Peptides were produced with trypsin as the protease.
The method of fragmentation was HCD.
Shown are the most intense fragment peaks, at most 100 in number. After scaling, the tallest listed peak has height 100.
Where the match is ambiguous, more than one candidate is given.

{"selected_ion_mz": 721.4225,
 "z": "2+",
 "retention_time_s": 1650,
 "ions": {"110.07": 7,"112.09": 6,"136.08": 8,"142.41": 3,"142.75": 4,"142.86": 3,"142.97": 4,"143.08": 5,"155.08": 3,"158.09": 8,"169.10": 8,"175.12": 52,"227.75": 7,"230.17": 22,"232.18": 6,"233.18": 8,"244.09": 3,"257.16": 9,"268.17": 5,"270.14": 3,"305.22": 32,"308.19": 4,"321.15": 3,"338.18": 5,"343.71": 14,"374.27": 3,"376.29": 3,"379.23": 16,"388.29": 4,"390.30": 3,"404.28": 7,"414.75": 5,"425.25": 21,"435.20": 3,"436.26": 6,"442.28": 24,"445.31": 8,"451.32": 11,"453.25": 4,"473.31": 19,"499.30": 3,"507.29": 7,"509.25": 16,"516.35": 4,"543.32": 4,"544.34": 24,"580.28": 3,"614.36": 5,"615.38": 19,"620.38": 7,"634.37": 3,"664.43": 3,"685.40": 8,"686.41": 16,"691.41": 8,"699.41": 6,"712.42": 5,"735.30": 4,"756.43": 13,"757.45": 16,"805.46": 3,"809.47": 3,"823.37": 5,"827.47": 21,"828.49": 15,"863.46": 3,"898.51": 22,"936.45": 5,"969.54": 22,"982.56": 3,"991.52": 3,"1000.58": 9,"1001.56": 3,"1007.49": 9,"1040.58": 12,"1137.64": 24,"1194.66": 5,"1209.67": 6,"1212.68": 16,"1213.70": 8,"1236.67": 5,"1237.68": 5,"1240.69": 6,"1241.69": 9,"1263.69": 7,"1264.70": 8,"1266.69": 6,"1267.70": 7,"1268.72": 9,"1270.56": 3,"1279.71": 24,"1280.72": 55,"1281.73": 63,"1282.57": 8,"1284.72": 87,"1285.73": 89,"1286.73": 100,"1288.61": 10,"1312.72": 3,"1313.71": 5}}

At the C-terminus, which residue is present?
Arginine, symbol R.

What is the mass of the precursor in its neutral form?
1440.830 Da, which is the difference m/z − 1.00728 multiplied by 2.

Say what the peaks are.
y1 175.12, y4 442.28, y5 543.32, y6 614.36, y7 685.40, y8 756.43, y9 827.47, y10 898.51, y11 969.54, y12 1040.58, b2 473.31, b3 544.34, b4 615.38, b5 686.41, b6 757.45, b7 828.49, b9 1000.58, y1-NH3 158.09, y2-NH3 257.16, y4-NH3 425.25, y9-H2O 809.47, b9-H2O 982.56, a1 374.27, a2 445.31, a3 516.35, precursor-H2O^2 712.42, int(PAV) 268.17, int(ATP) 270.14, imm. R-NH3 112.09, intact tag 305.22

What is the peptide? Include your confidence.
(+304.21)-PAAAAAAATPAVR
Assignment confidence: 99%

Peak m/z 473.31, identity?
At m/z 473.31 the ion is b2, which denotes the first 2 residues (PA), charge 1+.

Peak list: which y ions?
y1, y4, y5, y6, y7, y8, y9, y10, y11 and y12.

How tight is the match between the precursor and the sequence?
The theoretical m/z is 721.4260, which gives an error of -4.8 ppm.

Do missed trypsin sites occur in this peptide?
Count: 0.